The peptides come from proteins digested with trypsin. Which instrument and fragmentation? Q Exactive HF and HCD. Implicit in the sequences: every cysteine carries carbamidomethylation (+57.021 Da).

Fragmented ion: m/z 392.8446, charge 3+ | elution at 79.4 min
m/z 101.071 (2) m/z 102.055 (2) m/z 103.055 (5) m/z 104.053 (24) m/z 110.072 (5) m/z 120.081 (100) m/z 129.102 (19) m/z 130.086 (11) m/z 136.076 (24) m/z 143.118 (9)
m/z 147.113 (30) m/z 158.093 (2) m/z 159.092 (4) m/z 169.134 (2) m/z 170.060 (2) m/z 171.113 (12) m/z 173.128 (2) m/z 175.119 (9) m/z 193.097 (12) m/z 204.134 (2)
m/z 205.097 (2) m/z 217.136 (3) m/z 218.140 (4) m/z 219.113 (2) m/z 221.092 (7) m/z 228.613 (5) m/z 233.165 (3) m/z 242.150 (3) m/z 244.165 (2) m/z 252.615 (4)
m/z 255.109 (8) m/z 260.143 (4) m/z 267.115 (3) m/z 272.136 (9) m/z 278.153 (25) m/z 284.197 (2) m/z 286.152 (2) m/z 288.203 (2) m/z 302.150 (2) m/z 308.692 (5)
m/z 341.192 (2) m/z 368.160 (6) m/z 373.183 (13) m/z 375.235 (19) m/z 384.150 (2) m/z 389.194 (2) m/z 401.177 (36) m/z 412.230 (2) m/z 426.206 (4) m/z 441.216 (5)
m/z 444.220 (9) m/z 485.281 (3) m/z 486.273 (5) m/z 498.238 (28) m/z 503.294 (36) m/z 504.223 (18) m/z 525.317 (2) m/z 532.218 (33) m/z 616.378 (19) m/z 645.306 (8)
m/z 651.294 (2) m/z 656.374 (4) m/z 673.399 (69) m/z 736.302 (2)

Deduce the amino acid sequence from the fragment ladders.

The precursor is at m/z 392.8446, its charge is 3+, and its neutral mass is 1175.512 Da.

We read the y series from the C-terminus, starting from water plus a proton (19.018):
y1 147.113: +128.095 = K
y2 278.153: +131.040 = M
y3 441.216: +163.063 = Y
y4 498.238: +57.022 = G
y5 645.306: +147.068 = F
Mass difference, last y ion to MH+: 531.21 = residues left unassigned

b series, N-terminal end first, starting from the mass of a proton (1.007):
b2 272.136: +271.129 = a mass that would fit D + R
b3 401.177: +129.041 = E
b4 532.218: +131.041 = M
b6 736.302: +204.084 = a mass that would fit F + G
Between the last b ion and the whole peptide (MH+ - H2O): 422.21 = residues left unassigned

From these steps alone: [271.129 Da]EMFGYMK.

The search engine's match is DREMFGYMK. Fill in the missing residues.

Gap 271.129 -> DR (271.128)
The whole peptide comes to 1175.510 Da, against 1175.512 measured.

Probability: 99%
Assigned peaks:
imm E	102.055
imm M	104.053
imm F	120.081
y1-H2O	129.102
y1-NH3	130.086
imm Y	136.076
y1	147.113
int. GY-CO	193.097
int. FG	205.097
int. GY	221.092
b2-NH3	255.109
y2-H2O	260.143
b2	272.136
y2	278.153
int. RE	286.152
int. FGY	368.160
a3	373.183
b3-NH3	384.150
b3	401.177
y3	441.216
y4	498.238
a4	504.223
b4	532.218
y5	645.306
b6	736.302